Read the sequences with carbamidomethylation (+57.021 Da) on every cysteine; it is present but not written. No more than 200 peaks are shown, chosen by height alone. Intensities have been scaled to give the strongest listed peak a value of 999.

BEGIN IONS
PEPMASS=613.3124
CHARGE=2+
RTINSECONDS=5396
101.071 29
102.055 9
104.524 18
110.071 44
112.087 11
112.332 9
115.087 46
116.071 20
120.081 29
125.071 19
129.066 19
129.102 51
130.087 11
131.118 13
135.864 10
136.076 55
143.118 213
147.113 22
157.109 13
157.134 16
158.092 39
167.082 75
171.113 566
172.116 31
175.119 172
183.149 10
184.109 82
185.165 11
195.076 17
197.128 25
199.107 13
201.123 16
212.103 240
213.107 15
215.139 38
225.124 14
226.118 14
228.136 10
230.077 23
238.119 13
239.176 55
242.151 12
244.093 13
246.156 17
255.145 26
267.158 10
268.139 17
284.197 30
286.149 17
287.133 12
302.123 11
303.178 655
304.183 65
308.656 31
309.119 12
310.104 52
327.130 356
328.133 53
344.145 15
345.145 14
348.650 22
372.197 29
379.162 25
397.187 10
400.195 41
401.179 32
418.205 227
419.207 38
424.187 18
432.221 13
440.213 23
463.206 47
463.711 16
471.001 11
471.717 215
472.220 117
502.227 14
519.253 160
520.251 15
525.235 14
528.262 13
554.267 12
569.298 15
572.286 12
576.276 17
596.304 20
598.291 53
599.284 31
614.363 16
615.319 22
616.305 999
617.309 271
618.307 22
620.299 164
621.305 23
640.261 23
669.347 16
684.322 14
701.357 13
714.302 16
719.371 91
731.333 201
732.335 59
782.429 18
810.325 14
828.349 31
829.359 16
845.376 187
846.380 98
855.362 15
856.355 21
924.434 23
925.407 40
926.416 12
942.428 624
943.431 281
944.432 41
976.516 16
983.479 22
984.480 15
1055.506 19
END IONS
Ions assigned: {"175.119": "y1 +R", "246.156": "y2 +A", "303.178": "y3 +G", "418.205": "y4 +N(+0.98)", "519.253": "y5 +T", "616.305": "y6 +P", "308.656": "y6++", "731.333": "y7 +D", "845.376": "y8 +N", "942.428": "y9 +P", "471.717": "y9++", "1055.506": "y10 +I", "528.262": "y10++", "171.113": "b2 +VA", "284.197": "b3 +I", "157.109": "y1-H2O", "158.092": "y1-NH3", "286.149": "y3-NH3", "400.195": "y4-H2O", "401.179": "y4-NH3", "502.227": "y5-NH3", "598.291": "y6-H2O", "599.284": "y6-NH3", "714.302": "y7-NH3", "828.349": "y8-NH3", "925.407": "y9-NH3", "463.206": "y9-NH3++", "143.118": "a2", "101.071": "GA-CO internal", "129.066": "GA internal", "184.109": "PN-CO internal", "199.107": "PT internal", "212.103": "PN internal", "230.077": "ND internal", "244.093": "N(+0.98)GA internal", "327.130": "PND internal", "440.213": "IPND internal", "525.235": "PNDPT internal", "640.261": "PNDPTN(+0.98) internal", "112.087": "imm. R-NH3", "172.116": "b2 13C", "213.107": "PN internal 13C", "304.183": "y3 13C", "328.133": "PND internal 13C", "419.207": "y4 13C", "463.711": "y9-NH3++ 13C", "472.220": "y9++ 13C", "520.251": "y5 13C", "617.309": "y6 13C", "618.307": "y6 13C2", "732.335": "y7 13C", "829.359": "y8-NH3 13C", "846.380": "y8 13C", "926.416": "y9-NH3 13C", "943.431": "y9 13C", "944.432": "y9 13C2"}
Top hit: VAIPNDPTN(+0.98)GAR
Confidence: 99%
Other possibilities: -
PTMs: deamidation on N9; Chemical formula: C51H84N16O19; Calculated mass: 1224.6099 Da; Precursor error: +0.3 ppm; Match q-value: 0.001; From protein: Lipoprotein, YaeC family (L490_0142, A0ABR4RJD9); Protein positions: 127-138; Taxon: Bordetella bronchiseptica; Measured neutral mass: 1224.610 Da; Stretches of unproven order: V1-A2

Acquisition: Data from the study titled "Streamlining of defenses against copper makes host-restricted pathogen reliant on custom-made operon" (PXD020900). Origin (species): Bordetella bronchiseptica. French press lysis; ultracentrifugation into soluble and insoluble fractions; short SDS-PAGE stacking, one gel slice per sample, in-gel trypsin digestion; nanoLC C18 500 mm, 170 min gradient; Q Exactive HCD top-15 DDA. Sample details: material: cells; medium: Stainer-Scholte medium. The protease here was trypsin. The experiment used Q Exactive as its mass spectrometer.